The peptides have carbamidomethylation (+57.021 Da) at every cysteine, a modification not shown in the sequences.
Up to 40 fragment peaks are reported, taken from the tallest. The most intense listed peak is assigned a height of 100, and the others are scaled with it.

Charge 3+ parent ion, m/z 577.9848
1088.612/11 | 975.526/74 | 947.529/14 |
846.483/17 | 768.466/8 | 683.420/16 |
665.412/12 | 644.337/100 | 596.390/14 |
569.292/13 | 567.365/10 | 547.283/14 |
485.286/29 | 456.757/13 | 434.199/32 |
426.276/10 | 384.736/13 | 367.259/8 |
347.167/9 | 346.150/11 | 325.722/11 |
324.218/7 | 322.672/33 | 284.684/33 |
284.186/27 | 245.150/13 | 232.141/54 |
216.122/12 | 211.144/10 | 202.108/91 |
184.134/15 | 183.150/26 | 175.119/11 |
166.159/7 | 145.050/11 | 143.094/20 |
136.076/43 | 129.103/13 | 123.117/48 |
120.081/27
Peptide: RNLIVSYEIPISN[Deamidated]GR (prob. 0.99)
Calculated mass: 1730.9315 Da
Matched intensity: 52%
Protein: Uncharacterized protein (Esi_0099_0098, D8LUC9)
Location: 102-116
Taxon: Ectocarpus siliculosus
Observed mass: 1730.933 Da
Stretches of unproven order: R1-V5
Peak identities: 175.119 y1, 232.141 y2, 347.167 y3, 434.199 y4, 547.283 y5, 644.337 y6, 322.672 y6++, 596.390 b5, 683.420 b6, 846.483 b7, 975.526 b8, 1088.612 b9, 665.412 b6-H2O, 947.529 a8, 183.150 int(IP-CO), 211.144 int(IP), 136.076 immonium Y

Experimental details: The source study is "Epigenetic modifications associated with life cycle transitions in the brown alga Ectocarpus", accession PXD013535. The analysed material came from Ectocarpus siliculosus. Conditions of this sample: strain: Ec32; material: histones from isolated nuclei; extract: acid-extracted histones, SDS-PAGE gel band, protease digest. Digestion of the proteins employed trypsin. Fragmentation by HCD; spectra measured on Q Exactive HF-X.